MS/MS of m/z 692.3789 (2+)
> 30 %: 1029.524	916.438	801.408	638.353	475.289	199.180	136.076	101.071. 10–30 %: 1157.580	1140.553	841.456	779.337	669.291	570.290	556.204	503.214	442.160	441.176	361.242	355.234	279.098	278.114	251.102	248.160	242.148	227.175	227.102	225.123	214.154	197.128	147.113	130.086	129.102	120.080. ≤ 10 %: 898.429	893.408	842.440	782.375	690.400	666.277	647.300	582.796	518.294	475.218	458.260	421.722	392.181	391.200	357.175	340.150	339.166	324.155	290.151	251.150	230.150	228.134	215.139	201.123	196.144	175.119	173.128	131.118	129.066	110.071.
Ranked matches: {"LLQIDYYNLTK": 0.99}
Mods: none
Calculated monoisotopic mass: 1382.7446 Da
Intensity explained: 76%
Cleavages seen: 9 of 10
Measured neutral mass: 1382.743 Da
Order not fixed by the main ion series: none
Fragment ions: 199.180 is a2; 916.438 is y7; 136.076 is imm(Y); 101.071 is imm(Q); 638.353 is y5; 1029.524 is y8; 475.289 is y4; 801.408 is y6; 227.175 is b2; 248.160 is y2; 355.234 is b3; 197.128 is internal LT-H2O; 129.102 is y1-H2O; 147.113 is y1; 214.154 is internal LQ-CO; 361.242 is y3; 242.148 is internal LQ; 278.114 is internal YN; 1140.553 is y9-NH3; 570.290 is y9-H2O++; 251.102 is internal DY-CO; 279.098 is internal DY; 556.204 is internal DYYN; 1157.580 is y9; 442.160 is internal DYY; 441.176 is internal YYN; 130.086 is y1-NH3; 392.181 is internal IDY; 458.260 is y4-NH3; 215.139 is internal LT; 228.134 is internal NL; 898.429 is y7-H2O; 230.150 is y2-H2O; 357.175 is internal QID; 391.200 is internal YNL

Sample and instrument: The sample: run type: standard. Note that fragmentation was by HCD. The sample consists of synthetic peptides.